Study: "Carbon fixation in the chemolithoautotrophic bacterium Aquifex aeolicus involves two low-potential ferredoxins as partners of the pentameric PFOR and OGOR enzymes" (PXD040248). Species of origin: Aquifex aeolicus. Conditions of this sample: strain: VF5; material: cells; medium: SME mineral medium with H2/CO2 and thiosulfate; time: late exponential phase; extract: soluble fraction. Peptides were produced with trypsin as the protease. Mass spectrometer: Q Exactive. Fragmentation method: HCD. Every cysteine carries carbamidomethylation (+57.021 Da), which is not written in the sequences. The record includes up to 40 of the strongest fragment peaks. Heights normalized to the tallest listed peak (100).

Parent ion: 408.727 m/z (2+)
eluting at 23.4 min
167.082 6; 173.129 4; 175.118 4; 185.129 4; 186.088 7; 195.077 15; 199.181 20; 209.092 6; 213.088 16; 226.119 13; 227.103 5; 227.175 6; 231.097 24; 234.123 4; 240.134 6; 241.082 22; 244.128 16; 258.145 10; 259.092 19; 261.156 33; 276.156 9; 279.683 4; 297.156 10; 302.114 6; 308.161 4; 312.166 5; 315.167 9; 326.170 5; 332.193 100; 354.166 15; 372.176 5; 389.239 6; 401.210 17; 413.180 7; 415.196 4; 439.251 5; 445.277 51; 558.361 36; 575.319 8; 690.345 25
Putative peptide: EELIANK, 0.98
Mods: none
Monoisotopic mass: 815.4389 Da
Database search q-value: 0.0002
Protein: Amidophosphoribosyltransferase (purF, O67236)
Position in protein: 404-410
Taxon: Aquifex aeolicus
Precursor neutral mass: 815.439 Da
Peaks accounted for:
185.129	int IA
186.088	int AN
199.181	int LI-CO
227.175	int LI
231.097	a2
241.082	b2-H2O
244.128	y2-NH3
259.092	b2
261.156	y2
279.683	y5 2+
315.167	y3-NH3
332.193	y3
354.166	b3-H2O
372.176	b3
445.277	y4
558.361	y5